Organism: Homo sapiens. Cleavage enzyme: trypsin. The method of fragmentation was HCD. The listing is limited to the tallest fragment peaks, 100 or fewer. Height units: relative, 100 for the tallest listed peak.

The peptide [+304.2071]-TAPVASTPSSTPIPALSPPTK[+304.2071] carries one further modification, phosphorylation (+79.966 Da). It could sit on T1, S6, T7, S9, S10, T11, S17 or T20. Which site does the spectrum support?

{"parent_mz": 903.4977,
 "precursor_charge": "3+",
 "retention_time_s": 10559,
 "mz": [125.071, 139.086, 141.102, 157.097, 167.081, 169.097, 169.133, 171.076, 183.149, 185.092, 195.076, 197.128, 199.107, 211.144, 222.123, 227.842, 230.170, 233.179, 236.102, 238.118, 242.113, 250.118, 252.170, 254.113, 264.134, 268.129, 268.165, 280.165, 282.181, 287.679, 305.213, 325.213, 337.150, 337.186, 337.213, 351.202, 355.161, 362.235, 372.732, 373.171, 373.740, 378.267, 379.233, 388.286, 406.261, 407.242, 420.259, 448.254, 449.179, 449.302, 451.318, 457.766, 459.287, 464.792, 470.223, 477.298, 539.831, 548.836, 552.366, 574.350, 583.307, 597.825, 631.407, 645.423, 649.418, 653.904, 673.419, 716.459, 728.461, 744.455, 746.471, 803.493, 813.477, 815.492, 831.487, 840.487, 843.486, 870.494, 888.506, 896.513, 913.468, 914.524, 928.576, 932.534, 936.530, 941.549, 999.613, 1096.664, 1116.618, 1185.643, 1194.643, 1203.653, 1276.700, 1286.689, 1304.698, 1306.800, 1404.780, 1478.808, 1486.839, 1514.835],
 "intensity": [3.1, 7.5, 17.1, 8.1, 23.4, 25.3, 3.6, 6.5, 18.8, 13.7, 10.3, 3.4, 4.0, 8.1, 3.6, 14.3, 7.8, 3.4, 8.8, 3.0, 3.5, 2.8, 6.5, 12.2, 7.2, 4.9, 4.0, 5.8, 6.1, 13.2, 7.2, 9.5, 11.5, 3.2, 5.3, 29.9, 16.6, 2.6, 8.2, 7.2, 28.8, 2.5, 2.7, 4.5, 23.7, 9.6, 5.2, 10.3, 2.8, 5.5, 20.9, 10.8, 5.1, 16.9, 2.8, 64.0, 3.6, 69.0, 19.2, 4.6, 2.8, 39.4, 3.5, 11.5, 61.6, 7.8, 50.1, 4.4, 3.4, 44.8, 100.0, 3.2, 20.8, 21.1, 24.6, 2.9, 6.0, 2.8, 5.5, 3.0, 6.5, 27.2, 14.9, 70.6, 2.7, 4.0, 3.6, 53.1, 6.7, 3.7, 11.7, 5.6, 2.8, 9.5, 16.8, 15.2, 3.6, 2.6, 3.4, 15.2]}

S17, not T20, is consistent with y4++ at 373.740, y3 at 649.418 and y4 at 746.471. y8++ at 597.825, b11 at 1304.698 and b13 at 1514.835 will fit S17 but will not fit T11. Compatible with y8++ at 597.825, b11 at 1304.698 and b13 at 1514.835: S17. Not compatible: S10. Modification site S17, peptide [+304.2071]-TAPVASTPSSTPIPALS[+79.9663]PPTK[+304.2071].

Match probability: 99%
Annotated peaks: y1 451.318 | y2 552.366 | y3 649.418 | y3++ 325.213 | y4 746.471 | y4++ 373.740 | y5 913.468 | y8 1194.643 | y8++ 597.825 | y10 1404.780 | b1 406.261 | b2 477.298 | b3 574.350 | b4 673.419 | b5 744.455 | b6 831.487 | b7 932.534 | b9 1116.618 | b10 1203.653 | b11 1304.698 | b13 1514.835 | y3-H2O 631.407 | y4-H2O 728.461 | y5-H3PO4 815.492 | y6-H3PO4 928.576 | y6-H3PO4++ 464.792 | y7-H3PO4 999.613 | y8-H3PO4 1096.664 | y8-H3PO4++ 548.836 | y10-H3PO4 1306.800 | y10-H3PO4++ 653.904 | b2-H2O 459.287 | b6-H2O 813.477 | b7-H2O 914.524 | b10-H2O 1185.643 | b11-H2O 1286.689 | a1 378.267 | a2 449.302 | a4 645.423 | a5 716.459 | a6 803.493 | a11 1276.700 | a13 1486.839 | int. AP-CO 141.102 | int. PS-CO 157.097 | int. PS-H2O 167.081 | int. AP 169.097 | int. PV-CO 169.133 | int. PI-CO 183.149 | int. PS 185.092 | int. PV 197.128 | int. TP 199.107 | int. PI 211.144 | int. APV 268.165 | int. IPA 282.181 | int. STPS 373.171 | int. PIPA 379.233 | int. PALS[+79.9663] 449.179 | int. PSSTP 470.223 | int. PSSTPI 583.307 | intact tag 305.213